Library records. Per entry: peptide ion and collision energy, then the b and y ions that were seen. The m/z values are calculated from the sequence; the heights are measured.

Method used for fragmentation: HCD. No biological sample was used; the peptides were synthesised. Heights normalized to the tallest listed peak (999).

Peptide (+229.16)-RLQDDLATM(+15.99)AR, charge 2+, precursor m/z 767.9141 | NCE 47
175.119 999 y1
246.156 260 y2
386.271 302 b1
429.238 728 b5++
485.780 146 b6++
499.355 62 b2
521.298 146 b7++
627.414 156 b3
742.441 375 b4
857.468 489 b5

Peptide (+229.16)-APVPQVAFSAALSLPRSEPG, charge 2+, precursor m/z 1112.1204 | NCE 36
173.092 60 y2
301.207 999 b1
398.260 320 b2
497.328 759 b3
642.321 200 y6
722.440 140 b5
755.405 70 y7
821.508 110 b6
842.437 110 y8
863.960 30 y17++
892.545 50 b7
918.041 40 b16++
955.521 80 y9
1026.078 100 b18++
1026.558 160 y10
1039.614 40 b8
1097.595 80 y11
1184.627 190 y12
1197.683 30 b10
1268.720 30 b11
1331.695 140 y13
1402.733 220 y14
1501.801 130 y15
1726.912 290 y17
1923.033 90 y19

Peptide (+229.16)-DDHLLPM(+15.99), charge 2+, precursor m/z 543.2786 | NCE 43
166.053 380 y1
263.106 999 y2
345.197 80 b1
355.687 30 b4++
376.190 20 y3
460.224 729 b2
597.283 829 b3
710.367 210 b4
823.451 30 b5

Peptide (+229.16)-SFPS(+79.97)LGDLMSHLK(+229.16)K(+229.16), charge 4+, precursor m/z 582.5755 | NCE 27
328.564 90 y4+++
357.574 200 y5+++
367.270 330 y2++
376.276 80 y1
401.255 130 y6+++
423.812 300 y3++
438.949 829 y7+++
464.271 170 b2
477.292 160 y8+++
492.342 470 y4++
496.299 210 y9+++
533.993 260 y10+++
535.858 999 y5++
601.378 909 y6++
657.920 180 y7++
715.434 150 y8++
743.944 280 y9++
1013.454 150 b7
1126.538 40 b8

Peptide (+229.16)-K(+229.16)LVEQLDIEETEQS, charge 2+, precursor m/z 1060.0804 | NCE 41
106.050 30 y1
234.108 30 y2
587.428 260 b1
642.900 999 b7++
699.442 40 b8++
700.512 140 b2
763.963 40 b9++
799.581 100 b3
928.623 120 b4
1056.682 80 b5
1169.766 20 b6
1284.793 110 b7

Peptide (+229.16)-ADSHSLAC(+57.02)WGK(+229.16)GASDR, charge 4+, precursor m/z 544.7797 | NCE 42
175.119 579 y1
290.146 20 y2
301.207 90 b1
307.177 270 y7+++
320.666 689 b4++
364.182 739 b5++
377.178 30 y3
416.234 999 b2
420.724 70 b6++
431.751 60 y6++
456.243 80 b7++
460.262 300 y7++
503.266 879 b3
505.237 100 y5
553.301 270 y8++
633.317 360 y9++
640.325 80 b4
668.835 450 y10++
725.377 150 y11++
727.357 70 b5
768.893 140 y12++
840.441 20 b6
919.516 20 y7
1105.595 20 y8

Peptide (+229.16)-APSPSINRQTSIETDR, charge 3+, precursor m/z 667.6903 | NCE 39
175.119 999 y1
290.146 45 y2
301.207 659 b1
391.194 250 y3
485.292 204 b3
520.236 68 y4
526.806 114 b8++
553.283 23 y9++
590.835 23 b9++
610.305 23 y10++
633.320 45 y5
641.359 68 b10++
669.377 204 b5
684.875 114 b11++
720.352 91 y6
741.417 68 b12++
758.889 45 y13++
782.461 68 b6
802.405 23 y14++
805.939 159 b13++
821.400 91 y7
850.932 386 y15++
856.462 23 b14++
896.504 23 b7
913.976 272 b15++
949.458 68 y8

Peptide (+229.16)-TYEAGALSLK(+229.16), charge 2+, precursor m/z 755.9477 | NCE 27
331.218 579 b1
376.276 999 y1
489.360 320 y2
494.281 470 b2
576.392 659 y3
623.324 779 b3
689.476 400 y4
694.361 609 b4
751.382 150 b5
817.534 480 y6
822.419 549 b6
888.572 529 y7
935.504 380 b7
1017.614 370 y8
1022.536 340 b8
1135.620 190 b9
1180.677 350 y9

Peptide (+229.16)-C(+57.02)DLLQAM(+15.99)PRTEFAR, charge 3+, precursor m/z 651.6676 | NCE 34
175.119 999 y1
246.156 60 y2
390.201 150 b1
393.224 400 y3
438.738 420 y7++
505.228 749 b2
512.256 10 y8++
522.267 110 y4
547.774 20 y9++
611.803 20 y10++
618.312 739 b3
623.315 150 y5
665.844 30 b9++
668.346 30 y11++
716.368 10 b10++
724.888 180 y12++
731.396 450 b4
780.889 160 b11++
782.401 50 y13++
854.423 80 b12++
859.455 629 b5
876.469 60 y7
889.942 150 b13++
930.492 120 b6
1077.527 40 b7

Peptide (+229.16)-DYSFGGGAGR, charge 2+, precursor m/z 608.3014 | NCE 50
175.119 639 y1
232.140 100 y2
345.197 999 b1
360.199 90 y4
417.220 80 y5
474.242 140 y6
508.260 370 b2
595.292 619 b3
621.310 140 y7
708.342 110 y8
742.361 90 b4
799.382 150 b5
856.404 130 b6
871.406 320 y9
913.425 130 b7

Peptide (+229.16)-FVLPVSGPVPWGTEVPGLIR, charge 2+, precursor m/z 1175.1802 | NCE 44
175.119 130 y1
288.203 10 y2
377.239 999 b1
401.287 10 y3
458.309 10 y4
476.307 659 b2
555.361 160 y5
589.391 300 b3
654.430 140 y6
686.444 20 b4
783.472 20 y7
785.512 30 b5
872.544 20 b6
884.520 20 y8
929.566 30 b7
941.541 40 y9
1125.687 20 b9
1127.621 20 y10
1224.674 120 y11
1420.795 30 y13
1477.816 40 y14
1564.848 30 y15
1760.969 70 y17
1874.053 10 y18

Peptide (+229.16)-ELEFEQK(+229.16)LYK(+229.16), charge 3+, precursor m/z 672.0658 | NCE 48
359.213 999 b1
376.276 390 y1
472.297 330 b2
505.344 20 y4++
539.339 260 y2
569.373 20 y5++
601.339 490 b3
652.423 140 y3
681.887 30 b7++
707.429 20 y7++
748.408 150 b4
877.450 150 b5
1005.509 90 b6

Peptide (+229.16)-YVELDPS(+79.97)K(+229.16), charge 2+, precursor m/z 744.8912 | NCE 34
376.276 220 y1
393.234 440 b1
492.302 230 b2
621.345 350 b3
640.327 60 y3
734.429 130 b4
849.456 999 b5